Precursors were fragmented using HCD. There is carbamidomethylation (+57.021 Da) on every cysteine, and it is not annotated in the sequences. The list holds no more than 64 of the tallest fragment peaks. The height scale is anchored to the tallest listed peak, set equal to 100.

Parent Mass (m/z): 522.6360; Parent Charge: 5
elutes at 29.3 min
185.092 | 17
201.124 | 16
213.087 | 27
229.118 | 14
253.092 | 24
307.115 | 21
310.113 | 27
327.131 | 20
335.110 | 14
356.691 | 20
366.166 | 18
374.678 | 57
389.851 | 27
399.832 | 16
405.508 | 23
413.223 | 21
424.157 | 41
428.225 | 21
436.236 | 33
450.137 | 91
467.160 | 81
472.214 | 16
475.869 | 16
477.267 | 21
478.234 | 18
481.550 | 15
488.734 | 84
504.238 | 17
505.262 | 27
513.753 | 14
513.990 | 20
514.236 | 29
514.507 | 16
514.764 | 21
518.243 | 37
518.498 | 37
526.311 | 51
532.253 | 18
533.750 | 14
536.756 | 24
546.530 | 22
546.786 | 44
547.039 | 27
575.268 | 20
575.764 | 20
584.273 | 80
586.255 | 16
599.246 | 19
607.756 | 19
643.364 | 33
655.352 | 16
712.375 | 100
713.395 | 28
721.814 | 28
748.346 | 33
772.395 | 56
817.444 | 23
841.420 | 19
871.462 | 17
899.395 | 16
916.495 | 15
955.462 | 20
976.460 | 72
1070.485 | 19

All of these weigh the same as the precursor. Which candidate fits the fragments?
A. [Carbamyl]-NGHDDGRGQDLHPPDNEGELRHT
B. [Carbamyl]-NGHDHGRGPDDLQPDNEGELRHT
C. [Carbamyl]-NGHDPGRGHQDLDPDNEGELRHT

The answer is C, [Carbamyl]-NGHDPGRGHQDLDPDNEGELRHT. Ion types: b and y; matched: 14 for A, 14 for B and 17 for C.

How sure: confident
Annotated peaks: 310.113 (internal GHD) | 327.131 (internal PDN) | 335.110 (b_3-NH3) | 356.691 (y_6^2) | 389.851 (y_10^3) | 405.508 (b_11^3) | 413.223 (y_3) | 450.137 (b_4-NH3) | 467.160 (b_4) | 478.234 (y_8^2) | 481.550 (b_13^3) | 504.238 (y_13^3) | 505.262 (internal PGRGH) | 526.311 (y_4) | 575.268 (y_10-H2O^2) | 575.764 (y_10-NH3^2) | 584.273 (y_10^2) | 599.246 (b_11-NH3^2) | 607.756 (b_11^2) | 655.352 (y_5) | 712.375 (y_6) | 721.814 (b_13^2) | 841.420 (y_7) | 955.462 (y_8) | 1070.485 (y_9)